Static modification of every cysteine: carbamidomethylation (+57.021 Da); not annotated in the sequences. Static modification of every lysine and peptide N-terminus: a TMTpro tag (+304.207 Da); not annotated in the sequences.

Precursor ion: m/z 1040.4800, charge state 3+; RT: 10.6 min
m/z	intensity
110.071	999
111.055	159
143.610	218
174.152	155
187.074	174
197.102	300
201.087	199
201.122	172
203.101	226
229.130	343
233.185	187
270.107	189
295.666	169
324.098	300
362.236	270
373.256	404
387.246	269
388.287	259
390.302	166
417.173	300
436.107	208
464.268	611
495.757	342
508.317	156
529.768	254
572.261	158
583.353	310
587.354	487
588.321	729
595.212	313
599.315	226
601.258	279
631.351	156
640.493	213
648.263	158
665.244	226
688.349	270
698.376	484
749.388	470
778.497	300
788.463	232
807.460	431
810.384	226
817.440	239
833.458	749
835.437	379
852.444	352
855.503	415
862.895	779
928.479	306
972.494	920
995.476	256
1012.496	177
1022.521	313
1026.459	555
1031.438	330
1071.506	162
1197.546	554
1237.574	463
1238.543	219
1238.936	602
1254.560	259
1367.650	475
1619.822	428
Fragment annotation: y10 at 1197.546 | y11 at 1254.560 | y12 at 1367.650 | b1 at 362.236 | b4 at 835.437 | b5 at 972.494 | b14++ at 1026.459 | y2-NH3 at 229.130 | b3-H2O at 631.351 | b4-H2O at 817.440 | imm(H) at 110.071
Best match: GWTWHSPSCYWLGEDQVTYSEAR
Assignment confidence: probable
Precursor mass error: -0.7 ppm | Explained intensity: 24% | Bond coverage: 7 of 22 | Protein: C-type mannose receptor 2 (MRC2, Q9UBG0) | Stretches of unproven order: W2-W4, S6-W11, D15-R23

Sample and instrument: The sample material stems from Homo sapiens. Sample details: run type: fraction series; material: spinal cord tissue; extract: high-pH reversed-phase peptide fraction; fraction: 87. The digesting enzyme was trypsin. Fragmentation by HCD; spectra measured on Orbitrap Astral.